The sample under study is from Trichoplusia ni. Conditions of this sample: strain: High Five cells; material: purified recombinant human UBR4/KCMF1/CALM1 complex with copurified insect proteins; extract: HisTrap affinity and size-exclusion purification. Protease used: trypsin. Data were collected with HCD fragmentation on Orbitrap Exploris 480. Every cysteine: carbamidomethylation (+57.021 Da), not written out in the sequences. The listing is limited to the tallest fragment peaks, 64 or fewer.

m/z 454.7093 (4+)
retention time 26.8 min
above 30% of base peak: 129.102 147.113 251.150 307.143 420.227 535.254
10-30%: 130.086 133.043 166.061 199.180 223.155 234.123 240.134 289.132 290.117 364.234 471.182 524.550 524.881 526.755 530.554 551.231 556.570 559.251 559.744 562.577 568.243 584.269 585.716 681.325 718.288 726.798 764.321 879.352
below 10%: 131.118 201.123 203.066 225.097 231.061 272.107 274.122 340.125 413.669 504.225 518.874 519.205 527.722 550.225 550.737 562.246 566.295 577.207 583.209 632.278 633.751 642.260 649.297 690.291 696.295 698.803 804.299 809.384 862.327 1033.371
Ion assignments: 147.11 [y1 +K]; 307.14 [y2 +C]; 420.23 [y3 +L]; 535.25 [y4 +D]; 649.30 [y5 +N]; 764.32 [y6 +D]; 879.35 [y7 +D]; 504.23 [y8++ +K]; 726.80 [y12++]; 530.55 [y13+++ +H]; 364.23 [b3 +ILH]; 566.30 [b5 +SD]; 681.33 [b6 +D]; 809.38 [b7 +Q]; 526.76 [b9++ +KD]; 584.27 [b10++ +D]; 698.80 [b12++ +ND]; 129.10 [y1-H2O]; 130.09 [y1-NH3]; 289.13 [y2-H2O]; 290.12 [y2-NH3]; 862.33 [y7-NH3]; 559.25 [y9-H2O++]; 559.74 [y9-NH3++]; 718.29 [y12-NH3++]; 690.29 [b12-NH3++]; 199.18 [a2]; 203.07 [int. SD]; 223.16 [int. LH-CO]; 225.10 [int. HS]; 231.06 [int. DD]; 251.15 [int. LH]; 274.12 [int. LC]; 340.13 [int. HSD]; 133.04 [imm. C(cam)]
Putative peptide: ILHSDDQKDDNDLCK
Confidence in the match: 99%
Modified residues: only the fixed ones; Theoretical neutral mass: 1814.8105 Da; Error: -1.3 ppm; Matched intensity: 72%; Backbone bonds with an ion: 12 of 14; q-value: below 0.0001; Species: Trichoplusia ni; Measured neutral mass: 1814.808 Da